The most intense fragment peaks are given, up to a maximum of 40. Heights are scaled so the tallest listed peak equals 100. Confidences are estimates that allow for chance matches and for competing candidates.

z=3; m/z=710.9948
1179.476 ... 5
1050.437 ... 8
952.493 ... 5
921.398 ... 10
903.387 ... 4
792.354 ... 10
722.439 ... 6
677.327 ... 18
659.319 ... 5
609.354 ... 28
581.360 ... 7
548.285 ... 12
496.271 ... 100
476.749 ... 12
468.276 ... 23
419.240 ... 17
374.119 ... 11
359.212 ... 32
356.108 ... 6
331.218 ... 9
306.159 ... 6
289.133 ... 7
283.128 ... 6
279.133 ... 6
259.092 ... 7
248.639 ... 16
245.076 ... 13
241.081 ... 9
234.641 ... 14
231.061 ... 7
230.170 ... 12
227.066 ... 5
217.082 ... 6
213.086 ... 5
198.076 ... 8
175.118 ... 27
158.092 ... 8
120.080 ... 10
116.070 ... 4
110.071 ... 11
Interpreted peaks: imm. H 110.071, y1-NH3 158.092, y1 175.118, int DE-CO 217.082, int DE-H2O 227.066, whole tag 230.170, int DD 231.061, int EE-H2O 241.081, int DE 245.076, b2++ 248.639, int EE 259.092, y2-NH3 289.133, y2 306.159, a1 331.218, int DEE-H2O 356.108, b1 359.212, int DEE 374.119, y3 419.240, a2 468.276, b6++ 476.749, b2 496.271, y4 548.285, a3 581.360, b3 609.354, y5-H2O 659.319, y5 677.327, b4 722.439, y6 792.354, y7-H2O 903.387, y7 921.398, b6 952.493, y8 1050.437, y9 1179.476
Candidate peptides:
1) (+229.16)-EHLLDDEEEDEEIMR: 0.99
PTMs: a TMT 6/10/11-plex tag on the N-terminus
Elemental formula: C85[13C]4H140N21[15N]O36S
Explained intensity: 90%
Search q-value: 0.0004
Organism: Homo sapiens
Precursor neutral mass: 2129.963 Da

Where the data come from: The sample originates from Homo sapiens. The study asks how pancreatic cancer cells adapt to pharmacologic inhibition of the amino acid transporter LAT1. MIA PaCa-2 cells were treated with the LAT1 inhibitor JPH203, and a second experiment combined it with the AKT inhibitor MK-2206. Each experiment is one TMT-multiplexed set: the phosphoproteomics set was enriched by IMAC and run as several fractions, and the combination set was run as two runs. Experimental condition: strain: MIA PaCa-2; material: cells. Proteins were digested with trypsin. Instrument of acquisition: Q Exactive.